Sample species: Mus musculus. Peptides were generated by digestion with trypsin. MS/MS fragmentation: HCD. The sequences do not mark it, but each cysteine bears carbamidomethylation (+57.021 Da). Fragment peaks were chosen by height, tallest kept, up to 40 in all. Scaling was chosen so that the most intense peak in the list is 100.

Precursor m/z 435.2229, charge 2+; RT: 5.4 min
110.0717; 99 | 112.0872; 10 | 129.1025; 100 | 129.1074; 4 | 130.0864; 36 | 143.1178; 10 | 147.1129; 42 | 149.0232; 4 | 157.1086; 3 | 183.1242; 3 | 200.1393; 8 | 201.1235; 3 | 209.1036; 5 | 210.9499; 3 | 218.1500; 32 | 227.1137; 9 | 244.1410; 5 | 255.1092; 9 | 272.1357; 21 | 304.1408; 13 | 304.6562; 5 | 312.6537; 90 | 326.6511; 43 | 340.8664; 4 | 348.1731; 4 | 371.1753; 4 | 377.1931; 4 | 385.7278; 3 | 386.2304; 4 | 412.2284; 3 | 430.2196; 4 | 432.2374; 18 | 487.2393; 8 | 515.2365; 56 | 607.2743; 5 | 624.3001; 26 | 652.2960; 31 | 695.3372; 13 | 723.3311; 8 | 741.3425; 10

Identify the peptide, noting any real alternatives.
RDWGHAK
Estimated confidence: 0.99

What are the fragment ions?
147.1129 [y1 +K], 218.1500 [y2 +A], 412.2284 [y4 +GH], 272.1357 [b2 +RD], 515.2365 [b4 +WG], 652.2960 [b5 +H], 326.6511 [b5++], 723.3311 [b6 +A], 129.1025 [y1-H2O], 130.0864 [y1-NH3], 200.1393 [y2-H2O], 201.1235 [y2-NH3], 255.1092 [b2-NH3], 244.1410 [a2], 430.2196 [a3], 487.2393 [a4], 624.3001 [a5], 695.3372 [a6], 209.1036 [HA internal], 110.0717 [imm(H)], 112.0872 [imm(R-NH3)]

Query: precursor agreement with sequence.
Compared with the calculated m/z (435.2225), the error amounts to +1.0 ppm.

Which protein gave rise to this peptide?
GDP-mannose 4,6 dehydratase (Gmds, Q8K0C9), residues 247 to 253.

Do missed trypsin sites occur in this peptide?
Missed cleavages: 1; C-terminal to R1.